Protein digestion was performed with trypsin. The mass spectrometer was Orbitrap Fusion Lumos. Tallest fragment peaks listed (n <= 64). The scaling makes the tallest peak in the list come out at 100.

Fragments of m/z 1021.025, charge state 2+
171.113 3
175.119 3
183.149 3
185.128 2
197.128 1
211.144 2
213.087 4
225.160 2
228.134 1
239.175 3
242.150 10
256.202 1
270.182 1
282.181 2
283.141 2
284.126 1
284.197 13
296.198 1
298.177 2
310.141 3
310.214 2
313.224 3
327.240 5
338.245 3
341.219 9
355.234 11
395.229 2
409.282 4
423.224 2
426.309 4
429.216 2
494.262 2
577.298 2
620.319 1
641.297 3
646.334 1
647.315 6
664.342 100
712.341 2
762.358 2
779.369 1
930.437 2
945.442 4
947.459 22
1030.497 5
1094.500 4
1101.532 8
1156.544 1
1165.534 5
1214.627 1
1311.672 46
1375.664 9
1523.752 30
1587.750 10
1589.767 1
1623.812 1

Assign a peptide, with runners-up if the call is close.
LGIAVPDPIAM(+15.99)PADPYTQR - very high, 99%

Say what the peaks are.
664.342	y5
1311.672	y12-CH4SO
1523.752	y14-CH4SO
947.459	y8
284.197	b3
355.234	b4
1587.750	y14
242.150	GIA internal
341.219	GIAV internal
1375.664	y12
1101.532	y10-CH4SO
647.315	y5-NH3
1165.534	y10
1030.497	y9-CH4SO
327.240	a4
213.087	PD internal
1094.500	y9
171.113	b2
183.149	PI-CO internal
310.141	PDP internal
641.297	PDPIAM(+15.99) internal
175.119	y1
282.181	PIA internal
930.437	y8-NH3
429.216	PIAM(+15.99) internal
494.262	PDPIA internal
423.224	PDPI internal
211.144	PI internal
185.128	IA internal
197.128	VP internal
646.334	y5-H2O
284.126	PAD internal
779.369	y6
256.202	a3